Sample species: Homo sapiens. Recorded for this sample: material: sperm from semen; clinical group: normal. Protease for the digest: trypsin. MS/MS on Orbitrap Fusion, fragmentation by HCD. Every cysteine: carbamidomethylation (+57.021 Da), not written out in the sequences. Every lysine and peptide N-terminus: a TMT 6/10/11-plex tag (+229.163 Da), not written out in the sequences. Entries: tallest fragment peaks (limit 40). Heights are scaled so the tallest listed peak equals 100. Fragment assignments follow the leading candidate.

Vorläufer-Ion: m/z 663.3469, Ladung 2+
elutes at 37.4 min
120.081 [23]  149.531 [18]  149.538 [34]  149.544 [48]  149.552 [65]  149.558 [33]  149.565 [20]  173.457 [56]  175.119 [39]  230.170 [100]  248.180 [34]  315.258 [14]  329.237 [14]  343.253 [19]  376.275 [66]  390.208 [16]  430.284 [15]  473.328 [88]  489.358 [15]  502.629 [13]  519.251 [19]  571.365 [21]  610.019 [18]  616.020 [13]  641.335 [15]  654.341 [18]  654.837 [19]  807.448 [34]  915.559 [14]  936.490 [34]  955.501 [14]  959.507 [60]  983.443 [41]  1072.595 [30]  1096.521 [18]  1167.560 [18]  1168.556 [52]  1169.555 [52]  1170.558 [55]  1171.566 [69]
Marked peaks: 175.119 (y1), 390.208 (y3), 519.251 (y4), 983.443 (y8), 343.253 (b1), 430.284 (b2), 807.448 (b5), 936.490 (b6), 315.258 (a1), 654.341 (precursor-H2O^2+), 654.837 (precursor-NH3^2+), 120.081 (immonium F), 230.170 (tag ion)
Best match: LSTFEETNR
Chance of being right: 0.99
Modified residues: only the fixed ones; Calculated monoisotopic mass: 1324.6826 Da; Intensity explained: 29%; Bond coverage: 5 of 8; Protein: Outer dense fiber protein 2 (ODF2, Q5BJF6); Protein positions: 260-268; Measured neutral mass: 1324.679 Da; Residues the ladder does not order: T3-E5, T7-N8